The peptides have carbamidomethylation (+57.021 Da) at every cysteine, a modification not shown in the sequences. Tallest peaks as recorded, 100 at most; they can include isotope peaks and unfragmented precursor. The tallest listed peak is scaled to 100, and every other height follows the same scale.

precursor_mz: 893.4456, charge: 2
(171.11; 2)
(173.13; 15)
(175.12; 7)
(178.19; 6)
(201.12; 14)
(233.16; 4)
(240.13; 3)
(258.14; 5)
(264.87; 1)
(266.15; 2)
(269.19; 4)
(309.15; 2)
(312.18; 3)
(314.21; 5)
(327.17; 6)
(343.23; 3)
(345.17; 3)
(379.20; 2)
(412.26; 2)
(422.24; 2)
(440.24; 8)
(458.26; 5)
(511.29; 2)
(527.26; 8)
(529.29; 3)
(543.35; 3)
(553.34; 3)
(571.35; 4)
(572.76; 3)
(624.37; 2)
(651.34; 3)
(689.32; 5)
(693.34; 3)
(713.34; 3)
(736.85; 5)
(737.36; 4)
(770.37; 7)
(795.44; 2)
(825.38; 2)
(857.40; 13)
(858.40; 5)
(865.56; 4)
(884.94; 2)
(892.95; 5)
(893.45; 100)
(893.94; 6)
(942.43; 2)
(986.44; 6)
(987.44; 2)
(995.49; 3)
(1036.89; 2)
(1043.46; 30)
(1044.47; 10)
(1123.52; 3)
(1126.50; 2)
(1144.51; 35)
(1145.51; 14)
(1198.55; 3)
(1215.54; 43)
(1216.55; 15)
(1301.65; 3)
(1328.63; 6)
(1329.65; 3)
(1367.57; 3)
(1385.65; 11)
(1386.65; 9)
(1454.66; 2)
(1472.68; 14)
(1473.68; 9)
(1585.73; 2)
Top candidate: SLLSGLATGESGWSQHR - 99%
Mass error: -2.2 ppm; Share of listed intensity explained: 63%; Cleavages seen: 14 of 16; Taxon: Homo sapiens; Measured neutral mass: 1784.877 Da
Peak labels:
- internal GL, 171.11
- a2+, 173.13
- y1+, 175.12
- b2+, 201.12
- internal LSG-H2O, 240.13
- internal LSG, 258.14
- y2+, 312.18
- b3+, 314.21
- b5-H2O+, 440.24
- b5+, 458.26
- y4+, 527.26
- a6+, 543.35
- b6-H2O+, 553.34
- b6+, 571.35
- y10++, 572.76
- b7-H2O+, 624.37
- y5+, 713.34
- y14++, 736.85
- y14++ isotope, 737.36
- y6+, 770.37
- y7+, 857.40
- y7+ isotope, 858.40
- p-NH3++, 884.94
- y8+, 986.44
- y8+ isotope, 987.44
- y9+, 1043.46
- y9+ isotope, 1044.47
- y10-H2O+, 1126.50
- y10+, 1144.51
- y10+ isotope, 1145.51
- y11+, 1215.54
- y11+ isotope, 1216.55
- y12+, 1328.63
- y13+, 1385.65
- y13+ isotope, 1386.65
- y14-H2O+, 1454.66
- y14+, 1472.68
- y14+ isotope, 1473.68

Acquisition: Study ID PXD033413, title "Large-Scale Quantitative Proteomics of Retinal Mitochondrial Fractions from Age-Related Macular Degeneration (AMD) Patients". Taxon: Homo sapiens. Recorded for this sample: material: retinal pigment epithelium, organelle-enriched fraction; clinical group: no AMD (Minnesota Grading System stage 1). Protease for the digest: trypsin. Run on Orbitrap Fusion Lumos.